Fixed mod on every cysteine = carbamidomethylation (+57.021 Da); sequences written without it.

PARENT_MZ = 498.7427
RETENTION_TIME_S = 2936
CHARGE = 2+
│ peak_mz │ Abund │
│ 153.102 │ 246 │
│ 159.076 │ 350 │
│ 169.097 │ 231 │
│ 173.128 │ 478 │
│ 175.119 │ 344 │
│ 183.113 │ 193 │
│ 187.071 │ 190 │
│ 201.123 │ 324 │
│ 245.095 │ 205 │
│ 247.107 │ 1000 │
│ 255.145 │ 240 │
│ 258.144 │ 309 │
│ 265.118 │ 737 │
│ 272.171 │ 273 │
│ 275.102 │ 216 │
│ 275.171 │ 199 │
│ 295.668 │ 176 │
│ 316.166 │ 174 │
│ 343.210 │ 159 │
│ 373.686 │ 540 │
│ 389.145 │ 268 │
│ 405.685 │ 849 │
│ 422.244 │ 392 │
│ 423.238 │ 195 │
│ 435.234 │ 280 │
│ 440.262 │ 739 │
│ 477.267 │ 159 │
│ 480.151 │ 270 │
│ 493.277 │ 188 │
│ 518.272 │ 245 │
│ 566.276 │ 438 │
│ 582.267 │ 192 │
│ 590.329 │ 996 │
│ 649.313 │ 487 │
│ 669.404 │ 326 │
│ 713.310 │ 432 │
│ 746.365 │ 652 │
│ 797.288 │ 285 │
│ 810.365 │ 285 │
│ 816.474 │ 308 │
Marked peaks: 275.171 (y2 +QK) | 422.244 (y3 +F) | 493.277 (y4 +A) | 590.329 (y5 +P) | 295.668 (y5++) | 258.144 (y2-NH3) | 275.102 (b2-H2O) | 389.145 (b3-H2O) | 265.118 (a2) | 316.166 (int(PAF))
Best match: EYNPAFQK
Estimated confidence: 0.99
Lower-ranked matches: none
Formula: C46H65N11O14 | Monoisotopic mass: 995.4712 Da | Precursor error: -0.4 ppm | Cleavages seen: 4 of 7 | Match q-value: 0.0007 | Neutral mass: 995.471 Da | Order taken from the database: E1-N3, Q7-K8
Further peaks fit a co-eluting peptide: GEPM[Oxidation]MYPR, 2+, precursor 498.72. Ions: 175.119 (y1) | 187.071 (b2) | 272.171 (y2) | 435.234 (y3) | 566.276 (y4) | 713.310 (y5) | 810.365 (y6)

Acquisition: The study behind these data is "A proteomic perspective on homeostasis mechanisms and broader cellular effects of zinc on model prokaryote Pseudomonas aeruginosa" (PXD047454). Organism(s): Pseudomonas aeruginosa PAO1. The sample: material: cells; medium: M9 minimal medium; time: 16 h (mid-log phase). Protease for the digest: trypsin. Instrument: Q Exactive.